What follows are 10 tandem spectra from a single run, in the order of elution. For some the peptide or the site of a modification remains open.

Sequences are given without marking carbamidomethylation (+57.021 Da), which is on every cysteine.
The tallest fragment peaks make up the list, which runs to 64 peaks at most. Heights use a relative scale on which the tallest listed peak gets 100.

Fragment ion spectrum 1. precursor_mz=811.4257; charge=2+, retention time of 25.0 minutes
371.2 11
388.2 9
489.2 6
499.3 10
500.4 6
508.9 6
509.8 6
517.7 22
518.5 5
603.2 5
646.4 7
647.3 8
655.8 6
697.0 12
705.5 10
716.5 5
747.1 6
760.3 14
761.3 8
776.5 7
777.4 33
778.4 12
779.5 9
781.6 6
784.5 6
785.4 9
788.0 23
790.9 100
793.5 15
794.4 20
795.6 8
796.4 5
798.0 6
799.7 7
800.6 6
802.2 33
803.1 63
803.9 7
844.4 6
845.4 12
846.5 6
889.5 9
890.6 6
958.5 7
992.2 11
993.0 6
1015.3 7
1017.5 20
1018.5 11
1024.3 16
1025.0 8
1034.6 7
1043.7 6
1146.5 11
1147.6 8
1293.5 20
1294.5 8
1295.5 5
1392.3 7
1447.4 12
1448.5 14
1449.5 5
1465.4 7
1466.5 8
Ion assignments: 802.2 (prec-H2O^2) | 777.4 (y6) | 517.7 (y8^2) | 1293.5 (y10-NH3) | 1017.5 (y8-NH3) | 760.3 (y6-NH3) | 1448.5 (b12 isotope) | 778.4 (y6 isotope) | 1447.4 (b12) | 845.4 (b7) | 1146.5 (y9-NH3) | 1018.5 (y8-NH3 isotope) | 371.2 (y3-NH3) | 499.3 (y4-NH3) | 705.5 (y11^2) | 889.5 (y7-NH3) | 388.2 (y3) | 1147.6 (y9-NH3 isotope) | 761.3 (y6-NH3 isotope) | 1294.5 (y10-NH3 isotope) | 1034.6 (y8) | 646.4 (y5-NH3) | 846.5 (b7 isotope) | 890.6 (y7-NH3 isotope) | 655.8 (y10^2) | 716.5 (b6)
Interpretation: LVVFEQENFQGRR - 0.99

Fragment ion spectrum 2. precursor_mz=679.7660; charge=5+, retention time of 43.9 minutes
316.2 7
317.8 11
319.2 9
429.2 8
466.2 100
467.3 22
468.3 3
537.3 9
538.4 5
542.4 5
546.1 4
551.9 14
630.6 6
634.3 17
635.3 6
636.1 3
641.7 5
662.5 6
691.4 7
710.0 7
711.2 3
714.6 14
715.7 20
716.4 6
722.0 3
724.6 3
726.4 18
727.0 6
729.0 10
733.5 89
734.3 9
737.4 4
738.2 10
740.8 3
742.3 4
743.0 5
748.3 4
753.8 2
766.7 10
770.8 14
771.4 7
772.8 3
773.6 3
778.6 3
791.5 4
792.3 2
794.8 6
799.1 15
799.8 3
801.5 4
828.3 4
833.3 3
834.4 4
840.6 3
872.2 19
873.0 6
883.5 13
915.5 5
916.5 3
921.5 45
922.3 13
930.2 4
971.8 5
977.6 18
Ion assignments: 466.2 (y4) | 921.5 (b24^3) | 467.3 (y4 isotope) | 872.2 (b16^2) | 977.6 (b9-H2O) | 634.3 (y6) | 883.5 (b23^3) | 317.8 (y6^2) | 319.2 (y3) | 537.3 (y5) | 429.2 (b4) | 316.2 (b3) | 635.3 (y6 isotope) | 542.4 (b5) | 748.3 (y7)
Interpretation: SDILLSLRPLHIDGPDHKLHLFENPAFSGR - 0.99

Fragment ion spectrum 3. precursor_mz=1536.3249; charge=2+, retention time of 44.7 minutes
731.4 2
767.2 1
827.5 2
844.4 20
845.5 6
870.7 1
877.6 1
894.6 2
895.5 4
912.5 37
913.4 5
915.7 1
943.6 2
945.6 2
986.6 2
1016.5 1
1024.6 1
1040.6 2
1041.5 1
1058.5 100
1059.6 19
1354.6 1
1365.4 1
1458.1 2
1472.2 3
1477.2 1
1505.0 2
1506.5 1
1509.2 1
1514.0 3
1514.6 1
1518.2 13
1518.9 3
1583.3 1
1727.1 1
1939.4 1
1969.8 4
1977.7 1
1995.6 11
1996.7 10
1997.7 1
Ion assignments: 1058.5 (b9) | 912.5 (y9) | 844.4 (b7) | 1059.6 (b9 isotope) | 845.5 (b7 isotope) | 913.4 (y9 isotope) | 895.5 (y9-NH3) | 1472.2 (y28^2) | 1040.6 (b9-H2O)
Interpretation: KYRIPADVDPLTITSSLSSDGVLTVNGPR - 0.60

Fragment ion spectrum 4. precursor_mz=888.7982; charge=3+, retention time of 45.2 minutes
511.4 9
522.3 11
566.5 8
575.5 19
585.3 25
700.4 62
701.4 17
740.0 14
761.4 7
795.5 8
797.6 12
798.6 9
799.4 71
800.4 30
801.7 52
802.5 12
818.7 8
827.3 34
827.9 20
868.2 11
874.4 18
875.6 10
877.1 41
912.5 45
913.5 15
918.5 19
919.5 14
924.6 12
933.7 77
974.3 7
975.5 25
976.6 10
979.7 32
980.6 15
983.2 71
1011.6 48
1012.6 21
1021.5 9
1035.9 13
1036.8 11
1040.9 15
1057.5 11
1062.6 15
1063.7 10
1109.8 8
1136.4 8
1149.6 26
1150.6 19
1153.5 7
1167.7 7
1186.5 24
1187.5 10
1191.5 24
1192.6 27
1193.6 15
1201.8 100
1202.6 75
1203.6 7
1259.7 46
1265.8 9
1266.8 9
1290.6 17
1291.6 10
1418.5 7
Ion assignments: 933.7 (b17^2) | 983.2 (b18^2) | 799.4 (y7) | 700.4 (y6) | 1011.6 (y9) | 1259.7 (b23^2) | 912.5 (y8) | 877.1 (b16^2) | 827.3 (b15^2) | 800.4 (y7 isotope) | 585.3 (y5) | 1186.5 (b10) | 1012.6 (y9 isotope) | 701.4 (y6 isotope) | 913.5 (y8 isotope) | 740.0 (y14^2) | 924.6 (b17-H2O^2) | 1057.5 (b9) | 868.2 (b16-H2O^2) | 1187.5 (b10 isotope) | 795.5 (y15-H2O^2) | 1153.5 (b21^2) | 1167.7 (y11)
Interpretation: DYIDHVSQVEPVDGVVLVDPELVK - 0.90

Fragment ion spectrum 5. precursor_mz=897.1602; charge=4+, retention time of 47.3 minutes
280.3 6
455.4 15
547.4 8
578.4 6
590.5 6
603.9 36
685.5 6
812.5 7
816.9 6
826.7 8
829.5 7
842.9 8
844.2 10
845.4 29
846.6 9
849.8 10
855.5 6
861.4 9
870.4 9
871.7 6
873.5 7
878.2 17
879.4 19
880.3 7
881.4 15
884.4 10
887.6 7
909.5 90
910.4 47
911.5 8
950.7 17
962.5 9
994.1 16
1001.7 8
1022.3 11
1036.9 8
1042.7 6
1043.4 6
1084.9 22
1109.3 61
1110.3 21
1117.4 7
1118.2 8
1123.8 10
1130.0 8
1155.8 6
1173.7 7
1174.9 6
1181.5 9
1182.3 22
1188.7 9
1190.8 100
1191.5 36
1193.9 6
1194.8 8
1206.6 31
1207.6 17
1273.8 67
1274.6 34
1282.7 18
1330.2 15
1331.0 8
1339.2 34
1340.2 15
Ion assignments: 1190.8 (b20^2) | 909.5 (y8) | 1273.8 (b22-H2O^2) | 1109.3 (y10 or b19^2) | 910.4 (y8 isotope) | 603.9 (y11^2) | 1339.2 (b23^2) | 1206.6 (y11) | 1282.7 (b22^2) | 950.7 (b16^2) | 1207.6 (y11 isotope) | 994.1 (b17^2) | 455.4 (y8^2) | 1330.2 (b23-H2O^2) | 1022.3 (y9) | 844.2 (y15^2) | 1181.5 (b20-H2O^2) | 829.5 (b14^2) | 1173.7 (y20-H2O^2) | 812.5 (y7) | 578.4 (y5) | 590.5 (b5) | 685.5 (y12^2)
Interpretation: VTLFEGENFQGCKFELSDDYPSLPSM(ox)GWTSK - 0.90

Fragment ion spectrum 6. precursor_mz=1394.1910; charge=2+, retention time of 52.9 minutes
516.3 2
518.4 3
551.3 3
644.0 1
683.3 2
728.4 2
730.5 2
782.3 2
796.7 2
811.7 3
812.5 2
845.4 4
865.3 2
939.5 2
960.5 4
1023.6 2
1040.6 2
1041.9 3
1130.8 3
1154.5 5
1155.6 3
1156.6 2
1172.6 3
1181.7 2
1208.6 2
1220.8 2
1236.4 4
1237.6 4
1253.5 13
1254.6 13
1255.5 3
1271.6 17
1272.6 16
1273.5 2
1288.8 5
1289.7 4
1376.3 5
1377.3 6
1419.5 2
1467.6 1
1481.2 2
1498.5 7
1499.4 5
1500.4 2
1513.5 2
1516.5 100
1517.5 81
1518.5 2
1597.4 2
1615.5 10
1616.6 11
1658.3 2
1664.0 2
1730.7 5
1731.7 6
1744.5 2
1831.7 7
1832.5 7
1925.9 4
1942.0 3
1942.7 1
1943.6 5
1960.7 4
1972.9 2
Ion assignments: 1516.5 (y14) | 1517.5 (y14 isotope) | 1271.6 (b12) | 1272.6 (b12 isotope) | 1254.6 (b12-NH3) | 1253.5 (b12-H2O) | 1616.6 (y15 isotope) | 1615.5 (y15) | 1498.5 (y14-H2O) | 1832.5 (y17 isotope) | 1831.7 (y17) | 1154.5 (b11-H2O) | 1288.8 (y12) | 1499.4 (y14-H2O isotope) | 1730.7 (y16) | 1289.7 (y12 isotope) | 960.5 (y8) | 845.4 (y7) | 1925.9 (b19-NH3) | 1255.5 (b12-NH3 isotope) | 1130.8 (y10) | 1155.6 (b11-H2O isotope) | 1172.6 (b11) | 518.4 (y4) | 1942.0 (y18-H2O) | 730.5 (y6) | 1419.5 (y13)
Interpretation: QLAGSELEQTDVPMGTGLDDVLETIR - 0.99

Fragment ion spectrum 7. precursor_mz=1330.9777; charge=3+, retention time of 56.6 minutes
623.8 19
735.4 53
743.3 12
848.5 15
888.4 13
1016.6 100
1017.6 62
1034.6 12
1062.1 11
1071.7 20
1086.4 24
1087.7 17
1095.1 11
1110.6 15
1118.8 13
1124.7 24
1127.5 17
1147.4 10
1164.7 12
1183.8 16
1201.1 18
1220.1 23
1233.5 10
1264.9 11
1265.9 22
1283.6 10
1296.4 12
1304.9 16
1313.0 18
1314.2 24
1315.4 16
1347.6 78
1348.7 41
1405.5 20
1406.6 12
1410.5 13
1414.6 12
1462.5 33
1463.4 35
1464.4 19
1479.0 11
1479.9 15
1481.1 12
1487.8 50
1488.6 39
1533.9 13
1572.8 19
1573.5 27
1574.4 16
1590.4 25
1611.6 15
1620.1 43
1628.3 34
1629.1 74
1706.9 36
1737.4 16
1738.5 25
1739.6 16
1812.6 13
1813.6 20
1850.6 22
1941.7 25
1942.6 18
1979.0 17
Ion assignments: 1016.6 (y10) | 1347.6 (y13) | 1629.1 (b28^2) | 1017.6 (y10 isotope) | 735.4 (y7) | 1487.8 (b25^2) | 1620.1 (b28-H2O^2 or b28-NH3^2) | 1348.7 (y13 isotope) | 1463.4 (y14 isotope) | 1462.5 (y14) | 1941.7 (b15) | 1590.4 (y15) | 1405.5 (b24-H2O^2) | 1201.1 (b20^2 or y32^3) | 1942.6 (b15 isotope) | 1979.0 (y19) | 1127.5 (b19^2) | 848.5 (y8) | 1812.6 (b14) | 1410.5 (b11) | 1296.4 (b10) | 1414.6 (b24^2) | 1479.0 (b25-H2O^2) | 1264.9 (b21^2)
Interpretation: YLNQDYETLRNECLEAGALFQDPSFPALPSSLGFK - 0.90

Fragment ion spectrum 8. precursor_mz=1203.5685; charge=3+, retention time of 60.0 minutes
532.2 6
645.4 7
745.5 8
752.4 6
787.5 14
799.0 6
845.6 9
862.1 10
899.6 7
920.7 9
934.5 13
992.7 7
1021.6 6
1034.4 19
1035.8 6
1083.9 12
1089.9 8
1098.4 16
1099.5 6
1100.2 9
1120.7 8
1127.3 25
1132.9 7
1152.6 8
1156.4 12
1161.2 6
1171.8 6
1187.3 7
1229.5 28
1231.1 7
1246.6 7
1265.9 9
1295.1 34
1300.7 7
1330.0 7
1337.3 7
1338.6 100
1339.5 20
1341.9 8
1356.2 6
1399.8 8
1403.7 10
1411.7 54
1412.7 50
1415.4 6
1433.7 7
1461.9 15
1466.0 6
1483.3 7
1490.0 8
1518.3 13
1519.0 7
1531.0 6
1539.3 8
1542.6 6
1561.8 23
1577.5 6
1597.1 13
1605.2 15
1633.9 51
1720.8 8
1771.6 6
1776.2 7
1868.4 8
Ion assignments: 1338.6 (y22^2) | 1411.7 (y23^2) | 1633.9 (y28^2) | 1295.1 (y21^2) | 1229.5 (y20^2) | 1561.8 (y26^2) | 1034.4 (y17^2) | 1098.4 (y18^2) | 1605.2 (y27^2) | 787.5 (b9) | 1597.1 (b29^2 or y13) | 1518.3 (y25^2) | 934.5 (b10) | 845.6 (y7) | 1152.6 (b12) | 1539.3 (b28^2) | 1089.9 (y28^3 or y18-NH3^2) | 992.7 (y8) | 1132.9 (y29^3) | 645.4 (y5) | 1542.6 (b15) | 799.0 (y13^2) | 1021.6 (b11) | 532.2 (y4)
Interpretation: AAAEGSSNVFSMFDQTQIQEFKEAFTVIDQNR - 0.99

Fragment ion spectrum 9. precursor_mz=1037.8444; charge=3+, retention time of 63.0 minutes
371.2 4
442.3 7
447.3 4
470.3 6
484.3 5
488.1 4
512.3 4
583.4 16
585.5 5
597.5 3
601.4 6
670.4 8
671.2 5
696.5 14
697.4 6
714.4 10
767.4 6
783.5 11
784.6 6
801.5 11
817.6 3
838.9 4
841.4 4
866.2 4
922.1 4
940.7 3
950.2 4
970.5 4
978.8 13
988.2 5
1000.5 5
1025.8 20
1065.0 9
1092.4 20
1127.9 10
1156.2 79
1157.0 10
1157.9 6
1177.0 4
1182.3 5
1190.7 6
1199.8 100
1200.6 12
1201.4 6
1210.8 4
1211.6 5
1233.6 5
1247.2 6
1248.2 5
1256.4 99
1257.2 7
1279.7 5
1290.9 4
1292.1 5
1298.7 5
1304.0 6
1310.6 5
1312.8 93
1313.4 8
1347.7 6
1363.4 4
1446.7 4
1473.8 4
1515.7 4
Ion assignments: 1199.8 (y23^2) | 1256.4 (y24^2) | 1312.8 (y25^2) | 1156.2 (y22^2) | 1025.8 (y19-H2O^2) | 1092.4 (y20^2) | 583.4 (b6-H2O) | 696.5 (b7-H2O) | 801.5 (b8) | 783.5 (b8-H2O) | 714.4 (b7) | 1127.9 (y21^2) | 670.4 (y5) | 470.3 (b5-H2O) | 767.4 (y6) | 784.6 (b8-H2O isotope) | 601.4 (b6) | 697.4 (b7-H2O isotope) | 371.2 (b4-H2O)
Interpretation: ESGDVLLSGADIFAELGEVVSGAKPAYCEK - 0.90

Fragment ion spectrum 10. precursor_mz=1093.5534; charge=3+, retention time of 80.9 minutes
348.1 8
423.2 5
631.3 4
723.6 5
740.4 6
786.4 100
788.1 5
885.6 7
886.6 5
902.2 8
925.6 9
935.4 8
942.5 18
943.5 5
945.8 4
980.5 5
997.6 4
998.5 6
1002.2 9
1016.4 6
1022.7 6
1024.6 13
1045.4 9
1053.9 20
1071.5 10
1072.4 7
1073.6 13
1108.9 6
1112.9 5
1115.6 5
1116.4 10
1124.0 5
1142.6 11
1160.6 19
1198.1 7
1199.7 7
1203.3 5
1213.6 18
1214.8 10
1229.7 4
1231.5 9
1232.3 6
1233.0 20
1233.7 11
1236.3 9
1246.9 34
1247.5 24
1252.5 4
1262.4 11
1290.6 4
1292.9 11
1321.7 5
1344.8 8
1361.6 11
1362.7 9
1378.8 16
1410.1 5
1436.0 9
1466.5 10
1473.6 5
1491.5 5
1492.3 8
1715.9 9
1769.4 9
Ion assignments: 786.4 (y7) | 1246.9 (b22^2) | 1160.6 (b11) | 1213.6 (b12-H2O) | 942.5 (y9) | 1378.8 (b13) | 1024.6 (y17^2) | 1073.6 (b10) | 1142.6 (b11-H2O) | 1071.5 (y10-H2O) | 1214.8 (b12-H2O isotope) | 1466.5 (b26^2) | 1362.7 (y12) | 925.6 (y9-NH3) | 1231.5 (b12) | 348.1 (y3) | 1072.4 (y10-H2O isotope)
Interpretation: QLQDAGFSLLSAFIYDFCIFGVPEVINSK - 0.90

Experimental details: The material is from Rattus norvegicus. Protease used: trypsin. MS instrument: LTQ Orbitrap Velos. Fragment tolerance: 0.5 m/z.